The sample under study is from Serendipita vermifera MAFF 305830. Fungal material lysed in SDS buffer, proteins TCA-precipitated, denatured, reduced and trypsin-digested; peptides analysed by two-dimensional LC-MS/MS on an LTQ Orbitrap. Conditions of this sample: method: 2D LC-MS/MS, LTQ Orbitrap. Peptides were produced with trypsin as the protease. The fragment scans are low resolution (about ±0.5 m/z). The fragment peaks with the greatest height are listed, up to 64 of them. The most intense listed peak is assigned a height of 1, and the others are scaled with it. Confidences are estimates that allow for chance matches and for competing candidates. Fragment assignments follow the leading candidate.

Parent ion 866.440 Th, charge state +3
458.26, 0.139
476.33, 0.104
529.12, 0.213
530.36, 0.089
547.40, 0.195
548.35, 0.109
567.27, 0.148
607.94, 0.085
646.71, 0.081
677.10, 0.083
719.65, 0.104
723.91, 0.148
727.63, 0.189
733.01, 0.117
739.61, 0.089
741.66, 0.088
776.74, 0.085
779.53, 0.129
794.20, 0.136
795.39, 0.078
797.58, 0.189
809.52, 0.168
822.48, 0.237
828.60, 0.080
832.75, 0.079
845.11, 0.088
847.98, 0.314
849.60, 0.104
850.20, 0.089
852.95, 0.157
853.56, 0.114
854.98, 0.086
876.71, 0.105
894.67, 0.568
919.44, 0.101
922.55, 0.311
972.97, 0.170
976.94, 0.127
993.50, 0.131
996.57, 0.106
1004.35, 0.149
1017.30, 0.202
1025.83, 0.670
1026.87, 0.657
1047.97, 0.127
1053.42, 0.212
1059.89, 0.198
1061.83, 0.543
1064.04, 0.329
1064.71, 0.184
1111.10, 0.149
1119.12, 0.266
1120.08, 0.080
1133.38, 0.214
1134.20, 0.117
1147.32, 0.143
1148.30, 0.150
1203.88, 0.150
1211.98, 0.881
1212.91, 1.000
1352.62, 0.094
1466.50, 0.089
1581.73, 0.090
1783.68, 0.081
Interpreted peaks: 1212.91: y(22)++; 1211.98: b(23)++; 1025.83: b(19)++; 894.67: y(16)++; 1061.83: b(20)++; 1119.12: b(21)++; 1133.38: y(10)+; 547.40: y(5)+; 797.58: b(15)++; 852.95: b(16)-H2O++; 1004.35: y(9)+; 567.27: y(10)++; 723.91: b(14)-H2O++; 458.26: y(4)-H2O+; 779.53: y(14)-H2O++; 976.94: b(18)++; 733.01: b(14)++; 1134.20: y(10)+ isotope; 476.33: y(4)+; 919.44: b(17)++
Shortlist:
1. DGLSVPLKLVDN[+0.9840]VLQ[+0.9840]EDNVADGER (confidence 75%)
2. none of these (confidence 25%)